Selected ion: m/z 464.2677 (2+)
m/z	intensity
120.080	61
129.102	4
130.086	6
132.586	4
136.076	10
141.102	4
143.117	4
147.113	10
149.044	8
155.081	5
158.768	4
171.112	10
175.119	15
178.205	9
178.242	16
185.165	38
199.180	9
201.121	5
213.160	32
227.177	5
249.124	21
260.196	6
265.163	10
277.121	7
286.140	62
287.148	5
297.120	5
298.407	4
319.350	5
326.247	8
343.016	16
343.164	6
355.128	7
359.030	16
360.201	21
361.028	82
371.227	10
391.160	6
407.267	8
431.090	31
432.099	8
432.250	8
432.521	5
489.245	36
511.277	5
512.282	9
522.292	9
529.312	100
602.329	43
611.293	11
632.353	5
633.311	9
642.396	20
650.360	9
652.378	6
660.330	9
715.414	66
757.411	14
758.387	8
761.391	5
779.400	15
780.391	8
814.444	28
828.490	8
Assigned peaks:
ion	m/z
y1 +R	175.119
y4 +GLS	432.250
y5 +P	529.312
y5^2	265.163
y6 +L	642.396
y7 +D	757.411
y8 +G	814.444
b2 +LG	171.112
b3 +D	286.140
y5-17	512.282
a2	143.117
Best hit: LGDLPGLSR (0.99)
PTMs: none
Chemical formula: C40H70N12O13
Theoretical neutral mass: 926.5185 Da
Intensity explained: 27%
Backbone bonds with an ion: 6 of 8
Measured neutral mass: 926.521 Da
Order taken from the database: G6-S8

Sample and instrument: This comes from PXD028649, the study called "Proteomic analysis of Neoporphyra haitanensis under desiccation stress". The sample originates from Pyropia haitanensis. The sample: material: thalli; treatment: hydrated (control). Proteolysis: trypsin. Precursors were fragmented using HCD; instrument: Orbitrap Fusion Lumos.